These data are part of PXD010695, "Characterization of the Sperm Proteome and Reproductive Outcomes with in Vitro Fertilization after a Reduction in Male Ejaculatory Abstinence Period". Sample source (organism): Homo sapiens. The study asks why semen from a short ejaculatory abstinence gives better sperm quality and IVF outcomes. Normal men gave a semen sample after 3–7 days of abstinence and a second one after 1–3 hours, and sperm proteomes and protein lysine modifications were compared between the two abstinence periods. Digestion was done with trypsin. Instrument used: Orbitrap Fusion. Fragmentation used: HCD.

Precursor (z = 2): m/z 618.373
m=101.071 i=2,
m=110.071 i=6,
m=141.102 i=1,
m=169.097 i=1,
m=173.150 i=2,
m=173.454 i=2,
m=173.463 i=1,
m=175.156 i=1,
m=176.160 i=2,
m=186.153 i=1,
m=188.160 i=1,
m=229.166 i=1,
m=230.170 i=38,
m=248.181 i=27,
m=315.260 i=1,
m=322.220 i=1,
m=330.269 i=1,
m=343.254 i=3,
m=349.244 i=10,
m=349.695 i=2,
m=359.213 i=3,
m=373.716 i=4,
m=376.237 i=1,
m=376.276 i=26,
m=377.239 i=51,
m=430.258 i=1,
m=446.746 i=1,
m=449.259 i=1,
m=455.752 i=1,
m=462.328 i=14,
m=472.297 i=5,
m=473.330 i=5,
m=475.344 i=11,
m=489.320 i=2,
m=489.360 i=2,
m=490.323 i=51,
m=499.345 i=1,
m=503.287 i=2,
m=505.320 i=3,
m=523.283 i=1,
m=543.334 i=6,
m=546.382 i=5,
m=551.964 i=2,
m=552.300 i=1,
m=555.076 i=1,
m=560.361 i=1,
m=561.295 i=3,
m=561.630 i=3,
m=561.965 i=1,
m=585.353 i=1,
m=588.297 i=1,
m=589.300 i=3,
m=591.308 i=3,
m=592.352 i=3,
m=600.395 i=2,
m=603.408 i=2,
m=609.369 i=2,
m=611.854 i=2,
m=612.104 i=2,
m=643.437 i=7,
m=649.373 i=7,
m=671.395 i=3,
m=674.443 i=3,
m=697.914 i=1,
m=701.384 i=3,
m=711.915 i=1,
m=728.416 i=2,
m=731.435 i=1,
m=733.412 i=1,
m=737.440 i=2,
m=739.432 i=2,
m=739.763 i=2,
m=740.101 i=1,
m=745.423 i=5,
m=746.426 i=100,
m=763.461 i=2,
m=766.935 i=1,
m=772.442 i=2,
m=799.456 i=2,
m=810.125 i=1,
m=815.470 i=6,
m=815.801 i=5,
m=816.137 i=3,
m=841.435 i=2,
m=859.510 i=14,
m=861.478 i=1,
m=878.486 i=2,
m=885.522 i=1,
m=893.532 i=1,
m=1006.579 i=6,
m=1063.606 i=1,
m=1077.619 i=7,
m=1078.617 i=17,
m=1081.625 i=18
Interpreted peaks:
230.170 whole tag
349.244 a(1)
373.716 y(5)++
376.276 y(1)
377.239 b(1)
430.258 y(6)++
462.328 a(2)
490.323 b(2)
505.320 y(2)
592.352 y(3)
609.369 precursor-H2O++
649.373 y(4)
728.416 y(5)-H2O
731.435 b(5)
746.426 y(5)
859.510 y(6)
Potential peptides:
* (+229.16)-FIPGSEK(+229.16) - confident, 99%
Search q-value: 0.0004 | Species: Homo sapiens | Residues the ladder does not order: none